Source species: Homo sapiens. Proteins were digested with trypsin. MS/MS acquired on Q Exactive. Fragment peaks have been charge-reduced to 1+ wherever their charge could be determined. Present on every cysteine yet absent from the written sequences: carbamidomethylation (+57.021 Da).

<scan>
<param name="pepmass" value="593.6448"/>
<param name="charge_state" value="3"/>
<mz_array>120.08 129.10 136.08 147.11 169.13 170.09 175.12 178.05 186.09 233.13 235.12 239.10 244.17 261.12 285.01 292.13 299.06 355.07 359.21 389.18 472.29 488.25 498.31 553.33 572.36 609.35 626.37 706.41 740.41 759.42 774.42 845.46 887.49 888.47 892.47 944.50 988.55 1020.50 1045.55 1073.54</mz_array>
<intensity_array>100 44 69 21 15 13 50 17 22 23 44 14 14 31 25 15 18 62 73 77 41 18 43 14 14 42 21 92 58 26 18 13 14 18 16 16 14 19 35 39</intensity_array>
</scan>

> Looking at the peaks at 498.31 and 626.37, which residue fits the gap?
With a residue mass of 128.06, glutamine (Q) matches the gap of 128.06.

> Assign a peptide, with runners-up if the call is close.
RILDQNFGEPHIPSR [0.90]

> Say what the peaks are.
175.12 [y1+ +R] | 359.21 [y3+ +PS] | 472.29 [y4+ +I] | 609.35 [y5+ +H] | 706.41 [y6+ +P] | 892.47 [y8+ +GE] | 498.31 [b4+] | 626.37 [b5+ +Q] | 740.41 [b6+ +N] | 944.50 [b8+ +FG] | 1073.54 [b9+ +E] | 1045.55 [a9+] | 235.12 [int. PH] | 120.08 [F immonium]

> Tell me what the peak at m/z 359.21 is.
m/z 359.21: y3+, the last 3 residues (PSR), charge 1+.